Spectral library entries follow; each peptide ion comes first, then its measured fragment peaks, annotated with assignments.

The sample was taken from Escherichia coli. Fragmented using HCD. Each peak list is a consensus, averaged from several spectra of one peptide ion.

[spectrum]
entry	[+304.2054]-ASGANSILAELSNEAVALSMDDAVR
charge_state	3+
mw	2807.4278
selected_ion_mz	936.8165
# Peak m/z	Abundance	ion
102.056	19	immonium E
136.076	20
145.101	13
147.110	11
157.134	12	internal LA-CO
166.102	13
171.114	12	internal AV
175.120	71	y1+
185.130	26	internal LA
187.109	21
201.088	37	internal AE
201.125	11	internal SI
201.184	26
202.083	17	internal NS
219.195	23
244.094	27	internal NE
259.095	18
274.190	11	y2+
305.211	15	intact tag
314.173	26	internal LAE
315.131	12	internal NEA
331.125	18	internal SNE
345.227	55	y3+
369.169	14
376.249	54	b1+
387.707	48
396.712	50
402.164	11	internal SNEA
444.256	37
444.750	17
447.288	12
451.320	14
453.255	40
460.255	46	y4+
497.228	13
509.797	61
545.317	35
575.281	14	y5+
591.339	20	b4+
609.835	17
706.313	21
749.889	13
774.404	36	b6-H2O+
792.418	69	b6+
793.346	73	y7+
831.441	25
831.944	29
887.489	26	b7-H2O+
888.504	11	b7-H2O+ isotope
905.502	100	b7+
906.445	53	y8+
971.555	12
977.478	97	y9+
1019.592	26
1076.547	48	y10+
1089.628	36	b9+
1147.586	39	y11+
1218.669	55	b10+
1276.632	12	y12+
1331.753	16	b11+
1390.688	15
1391.664	11
1477.702	18	y14+
1568.896	11
Match probability: 99%

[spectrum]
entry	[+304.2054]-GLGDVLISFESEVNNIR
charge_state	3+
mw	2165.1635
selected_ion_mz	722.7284
# Peak m/z	Abundance	ion
101.072	7
102.056	15	immonium E
103.055	7
104.054	7
110.072	8
136.077	10
139.088	9
141.104	7
143.101	10
145.101	11
145.111	6
147.109	11
149.118	6
158.094	7	y1-NH3+
159.093	6
166.103	7
171.078	6
175.120	51	y1+
183.114	8	internal IS-H2O
185.130	8
199.073	7	internal ES-H2O
199.182	6
201.125	10	internal IS
201.185	26
203.186	7
205.192	8
207.114	33	internal SF-CO
212.104	6
217.083	7	internal ES
219.195	25
221.196	6
223.203	7
235.109	15	internal SF
249.125	8	internal FE-CO
259.095	9
277.121	9	internal FE
288.205	9	y2+
305.212	15	intact tag
323.223	5
341.148	7
362.235	13	b1+
373.722	7
418.298	8
434.256	16
451.319	41
475.320	12	b2+
516.294	21	y4+
550.389	11
565.298	17
615.362	25	y5+
621.428	10
647.369	100	b4+
678.384	18
692.465	10
744.406	15	y6+
746.438	95	b5+
791.471	7
831.432	46	y7+
859.524	67	b6+
960.484	27	y8+
972.606	11	b7+
1107.550	19	y9+
1194.588	37	y10+
1307.668	8	y11+
Match probability: 99%

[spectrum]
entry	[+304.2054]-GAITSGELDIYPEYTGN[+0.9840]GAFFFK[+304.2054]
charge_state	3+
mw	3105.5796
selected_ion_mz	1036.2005
# Peak m/z	Abundance	ion
102.056	20	immonium E
104.054	20
110.072	26
130.066	12
133.044	11
136.077	98	immonium Y
139.087	22
141.094	16
141.103	22
143.101	35
143.111	12
145.101	38
145.111	20
147.109	35
149.117	22
157.098	10
159.092	39
163.099	10
163.112	19
166.102	18
169.098	20
187.073	14
197.129	10
199.109	37
201.184	82
203.184	25
205.192	26
219.194	78
221.196	20
223.202	29
227.104	74
229.120	15
233.131	12
259.094	27
261.125	11
305.211	43	intact tag
323.222	33
362.231	12	b1+
390.168	28	internal YPE
404.280	33
433.270	31	b2+
451.318	88	y1+
507.272	32
519.308	38
546.356	44	b3+
548.370	15
598.387	29	y2+
632.393	13
647.406	26	b4+
734.437	14	b5+
745.460	32	y3+
791.453	10	b6+
892.521	22	y4+
920.501	43	b7+
1021.585	14
1033.574	14	b8+
1148.613	100	b9+
1192.630	22	y8+
1261.702	44	b10+
1293.685	15	y9+
1424.763	28	b11+
1683.828	15
1765.995	17
1766.968	10
Match probability: 99%

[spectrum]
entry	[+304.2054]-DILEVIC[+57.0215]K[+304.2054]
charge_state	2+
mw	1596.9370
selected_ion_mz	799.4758
# Peak m/z	Abundance	ion
102.056	4	immonium E
110.072	15
129.103	4
133.043	6	immonium C(cam)
136.076	7
139.087	9
141.093	6
141.103	10
143.100	15
143.110	6
145.101	16
145.110	8
147.109	15
149.117	10
157.098	5
159.105	5
161.111	7
163.098	5
163.112	8
165.118	6
166.102	11
169.098	3
175.120	3
188.111	6
201.184	58
203.184	15
205.191	20
219.194	39
221.195	12
223.202	12
229.120	4	internal EV
243.135	4	internal LE
259.093	10
305.210	15	intact tag
322.238	3
323.221	8
393.165	7
404.279	4
419.237	4
420.238	100	b1+
451.317	21	y1+
471.251	3
500.290	4
505.326	7	a2+
519.308	4
533.323	33	b2+
611.349	21	y2+
618.414	5	a3+
647.417	5
724.431	16	y3+
747.452	6	a4+
775.450	47	b4+
823.498	9	y4+
846.526	4	a5+
874.518	33	b5+
952.544	10	y5+
987.604	15	b6+
1065.629	9	y6+
1147.631	3	b7+
1178.715	7	y7+
1293.741	27
1379.754	6
1437.830	3
1455.847	5
Match probability: 99%